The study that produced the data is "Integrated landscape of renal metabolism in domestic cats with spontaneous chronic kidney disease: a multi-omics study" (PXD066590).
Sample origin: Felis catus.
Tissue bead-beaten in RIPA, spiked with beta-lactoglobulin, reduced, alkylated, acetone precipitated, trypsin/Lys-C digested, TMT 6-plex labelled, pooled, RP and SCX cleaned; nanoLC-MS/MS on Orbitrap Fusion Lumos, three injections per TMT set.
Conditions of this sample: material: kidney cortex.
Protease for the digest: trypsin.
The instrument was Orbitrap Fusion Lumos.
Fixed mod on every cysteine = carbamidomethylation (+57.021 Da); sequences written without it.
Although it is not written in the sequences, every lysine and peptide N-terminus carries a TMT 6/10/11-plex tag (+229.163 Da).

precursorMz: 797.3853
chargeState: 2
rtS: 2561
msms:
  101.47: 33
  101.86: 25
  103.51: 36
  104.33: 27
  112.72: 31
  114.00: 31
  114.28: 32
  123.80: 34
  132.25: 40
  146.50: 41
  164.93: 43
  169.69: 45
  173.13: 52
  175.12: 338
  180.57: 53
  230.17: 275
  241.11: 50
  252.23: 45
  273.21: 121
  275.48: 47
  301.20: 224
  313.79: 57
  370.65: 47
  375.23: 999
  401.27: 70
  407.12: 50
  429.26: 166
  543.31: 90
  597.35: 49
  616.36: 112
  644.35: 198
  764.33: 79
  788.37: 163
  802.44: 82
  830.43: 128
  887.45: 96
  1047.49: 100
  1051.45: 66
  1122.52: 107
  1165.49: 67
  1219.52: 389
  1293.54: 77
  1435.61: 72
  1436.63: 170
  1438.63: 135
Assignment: AQNTWGCGN[Deamidated]SLR
Conf.: 0.99
Elemental formula: C63[13C]4H105N20[15N]O22S
Bonds covered: 9 of 11
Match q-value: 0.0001
Protein: Lamin A/C (LMNA, A0ABI7X951)
Location: 516-527
Protein's organism: Felis catus
Observed mass: 1592.756 Da
Order not shown by the fragments: G8-N9, S10-L11
Ions assigned:
* 175.12 = y1
* 230.17 = intact tag
* 273.21 = a1
* 301.20 = b1
* 375.23 = y3
* 401.27 = a2
* 429.26 = b2
* 543.31 = b3
* 616.36 = a4
* 644.35 = b4
* 764.33 = y7
* 788.37 = p-H2O++
* 802.44 = a5
* 830.43 = b5
* 887.45 = b6
* 1047.49 = b7
* 1051.45 = y9
* 1165.49 = y10
* 1219.52 = b9
* 1293.54 = y11